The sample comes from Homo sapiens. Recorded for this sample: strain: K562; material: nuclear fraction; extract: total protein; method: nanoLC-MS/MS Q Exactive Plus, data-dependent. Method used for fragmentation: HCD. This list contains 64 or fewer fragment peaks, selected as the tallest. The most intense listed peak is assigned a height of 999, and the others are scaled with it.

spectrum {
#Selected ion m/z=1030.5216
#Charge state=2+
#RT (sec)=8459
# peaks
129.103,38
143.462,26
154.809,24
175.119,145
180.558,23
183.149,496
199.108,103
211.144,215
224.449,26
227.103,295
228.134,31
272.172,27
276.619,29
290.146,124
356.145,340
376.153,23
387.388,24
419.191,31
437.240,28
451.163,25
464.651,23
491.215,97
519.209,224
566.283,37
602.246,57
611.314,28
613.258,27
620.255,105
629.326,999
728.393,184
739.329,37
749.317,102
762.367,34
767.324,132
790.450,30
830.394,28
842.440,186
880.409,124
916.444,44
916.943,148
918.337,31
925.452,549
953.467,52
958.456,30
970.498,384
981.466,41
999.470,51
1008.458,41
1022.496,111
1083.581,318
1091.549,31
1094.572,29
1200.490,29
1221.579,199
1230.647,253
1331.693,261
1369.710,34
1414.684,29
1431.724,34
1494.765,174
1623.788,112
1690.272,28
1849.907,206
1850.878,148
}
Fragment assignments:
175.119: y1
183.149: a2
199.108: int PE-CO
211.144: b2
227.103: int PE
290.146: y2
356.145: int PEE
419.191: y3
437.240: b4
519.209: int PEEY
566.283: b5
611.314: y5-H2O
620.255: int PEEYT
629.326: y5
728.393: y6
767.324: int PEEYTF
830.394: b7
842.440: y7
916.444: y15-H2O^2
916.943: y15-NH3^2
925.452: y15^2
953.467: y8-NH3
970.498: y8
1083.581: y9
1230.647: y10
1331.693: y11
1414.684: b12-NH3
1431.724: b12
1494.765: y12
1623.788: y13
1849.907: y15
Best candidate: PIPEEYTFIQNVPLEDR (prob. 0.99)
PTMs: none
Elemental formula: C94H142N22O30
Calculated mass: 2059.0262 Da
Error: +1.2 ppm
Source protein: Heterogeneous nuclear ribonucleoprotein U (HNRNPU, Q00839)
Taxon: Homo sapiens
Precursor neutral mass: 2059.029 Da
Residues the ladder does not order: P1-I2, P3-E4, P13-L14